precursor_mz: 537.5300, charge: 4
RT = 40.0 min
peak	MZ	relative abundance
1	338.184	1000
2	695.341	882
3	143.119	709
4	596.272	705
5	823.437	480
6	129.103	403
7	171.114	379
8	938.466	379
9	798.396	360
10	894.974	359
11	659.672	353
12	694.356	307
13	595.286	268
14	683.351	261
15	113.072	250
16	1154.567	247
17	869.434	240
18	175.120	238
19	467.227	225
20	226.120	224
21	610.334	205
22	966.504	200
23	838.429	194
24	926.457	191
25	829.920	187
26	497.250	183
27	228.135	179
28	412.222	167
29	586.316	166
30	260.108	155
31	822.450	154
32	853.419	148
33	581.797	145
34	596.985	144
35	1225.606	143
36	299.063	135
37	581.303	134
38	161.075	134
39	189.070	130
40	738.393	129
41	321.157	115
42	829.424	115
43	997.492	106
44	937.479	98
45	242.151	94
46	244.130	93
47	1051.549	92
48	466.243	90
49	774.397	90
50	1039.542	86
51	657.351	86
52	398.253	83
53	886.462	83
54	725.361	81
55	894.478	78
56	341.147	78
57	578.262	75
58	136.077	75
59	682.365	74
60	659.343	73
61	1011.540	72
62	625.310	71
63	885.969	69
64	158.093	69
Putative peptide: VAGMLQRPDQLDKVEQ[Deamidated]YR - 0.99
Calculated monoisotopic mass: 2146.0841 Da
Explained intensity: 65%
Bonds covered: 14 of 17
From protein: Exocyst complex component 3 (EXOC3, O60645)
Protein's organism: Homo sapiens
Precursor neutral mass: 2146.091 Da
Identified fragments:
immonium Y: 136.08
a(2): 143.12
y(1)-NH3: 158.09
int(GM-CO): 161.08
b(2): 171.11
y(1): 175.12
int(GM): 189.07
b(3): 228.14
int(LQ): 242.15
int(DK): 244.13
int(AGM): 260.11
y(2)-NH3: 321.16
y(2): 338.18
int(PDQ): 341.15
int(LQR): 398.25
y(6)^2: 412.22
y(3): 467.23
int(QRPD): 497.25
y(4)-H2O: 578.26
y(9)-H2O^2: 581.30
y(9)-NH3^2: 581.80
y(4): 596.27
y(14)^3: 596.99
y(16)^3: 659.67
y(17)^3: 683.35
y(5): 695.34
y(12)^2: 774.40
y(6): 823.44
y(13)-H2O^2: 829.42
y(13)-NH3^2: 829.92
y(13)^2: 838.43
y(14)-H2O^2: 885.97
y(14)-NH3^2: 886.46
y(14)^2: 894.97
y(7): 938.47
y(8): 1051.55

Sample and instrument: The sample was sourced from Homo sapiens. The digesting enzyme was trypsin. Fragmented using HCD.